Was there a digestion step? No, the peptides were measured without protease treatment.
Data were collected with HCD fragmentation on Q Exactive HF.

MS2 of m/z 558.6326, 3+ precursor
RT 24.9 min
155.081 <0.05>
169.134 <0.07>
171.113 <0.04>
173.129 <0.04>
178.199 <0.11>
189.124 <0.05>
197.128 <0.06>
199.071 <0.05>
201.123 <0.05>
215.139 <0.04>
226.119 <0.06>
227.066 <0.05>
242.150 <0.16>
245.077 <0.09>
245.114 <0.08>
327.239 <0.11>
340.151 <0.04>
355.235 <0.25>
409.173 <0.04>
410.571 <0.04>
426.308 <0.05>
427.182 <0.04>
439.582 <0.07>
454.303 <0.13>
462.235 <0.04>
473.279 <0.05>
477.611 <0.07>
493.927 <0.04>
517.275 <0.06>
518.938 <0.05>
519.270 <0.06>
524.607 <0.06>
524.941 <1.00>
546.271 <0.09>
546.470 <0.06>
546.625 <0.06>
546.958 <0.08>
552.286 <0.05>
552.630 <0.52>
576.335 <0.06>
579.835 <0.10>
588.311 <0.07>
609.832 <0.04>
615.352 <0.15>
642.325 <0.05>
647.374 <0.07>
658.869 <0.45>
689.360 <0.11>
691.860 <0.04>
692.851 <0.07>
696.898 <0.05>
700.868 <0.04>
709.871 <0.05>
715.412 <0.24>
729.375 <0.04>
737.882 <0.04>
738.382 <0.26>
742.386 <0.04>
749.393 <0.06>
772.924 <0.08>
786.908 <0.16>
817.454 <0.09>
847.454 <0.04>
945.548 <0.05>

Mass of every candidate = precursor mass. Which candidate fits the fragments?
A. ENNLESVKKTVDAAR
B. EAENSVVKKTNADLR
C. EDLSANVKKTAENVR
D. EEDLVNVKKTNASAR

C, EDLSANVKKTAENVR. b and y ions matched in the spectrum: 2 for A, 6 for B, 12 for C and 1 for D.

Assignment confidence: almost certain, 99%
Fragment ions: {"517.28": "y4", "588.31": "y5", "689.36": "y6", "817.45": "y7", "945.55": "y8", "473.28": "y8(2+)", "579.84": "y10(2+)", "615.35": "y11(2+)", "658.87": "y12(2+)", "439.58": "y12(3+)", "715.41": "y13(2+)", "772.92": "y14(2+)", "245.08": "b2", "227.07": "b2-H2O", "340.15": "b3-H2O", "427.18": "b4-H2O", "552.63": "precursor-H2O(3+)"}